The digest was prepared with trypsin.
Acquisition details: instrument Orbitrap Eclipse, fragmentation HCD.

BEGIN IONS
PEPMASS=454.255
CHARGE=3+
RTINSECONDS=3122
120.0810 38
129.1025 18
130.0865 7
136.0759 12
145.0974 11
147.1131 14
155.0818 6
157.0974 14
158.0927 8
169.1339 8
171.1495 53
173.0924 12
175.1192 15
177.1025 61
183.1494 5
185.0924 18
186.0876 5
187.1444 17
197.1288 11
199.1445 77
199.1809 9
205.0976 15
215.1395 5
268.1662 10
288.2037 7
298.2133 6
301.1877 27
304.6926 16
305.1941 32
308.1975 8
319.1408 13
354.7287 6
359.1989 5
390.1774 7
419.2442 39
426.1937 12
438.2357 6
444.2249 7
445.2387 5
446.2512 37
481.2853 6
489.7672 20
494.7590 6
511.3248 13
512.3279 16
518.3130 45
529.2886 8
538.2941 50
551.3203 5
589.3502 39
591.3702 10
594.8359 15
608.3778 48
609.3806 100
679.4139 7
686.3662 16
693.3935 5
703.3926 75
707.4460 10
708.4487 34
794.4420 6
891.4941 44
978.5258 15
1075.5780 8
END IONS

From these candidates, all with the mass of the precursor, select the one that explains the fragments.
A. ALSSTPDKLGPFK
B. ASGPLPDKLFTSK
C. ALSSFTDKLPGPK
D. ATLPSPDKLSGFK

ATLPSPDKLSGFK (D). The matched b and y ions number 2 for A, 1 for B, 4 for C and 13 for D.

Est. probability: 0.99
Annotation: y10++ = 538.29, y8 = 891.49, imm. F = 120.08, y8++ = 446.25, y9++ = 489.77, y1-H2O = 129.10, y9 = 978.53, y11++ = 594.84, y1 = 147.11, b2 = 173.09, a2 = 145.10, b3-H2O = 268.17, y10 = 1075.58, y10-H2O++ = 529.29, y1-NH3 = 130.09, y6 = 679.41, b2-H2O = 155.08, y4 = 438.24, y7 = 794.44, y10+++ = 359.20, y5 = 551.32
Another precursor seems to contribute: GFNAVMIR (2+, m/z 454.25): y1 = 175.12, b2 = 205.10, y2 = 288.20, b3 = 319.14, b4 = 390.18, y3 = 419.24, y4 = 518.31, y5 = 589.35, y6 = 703.39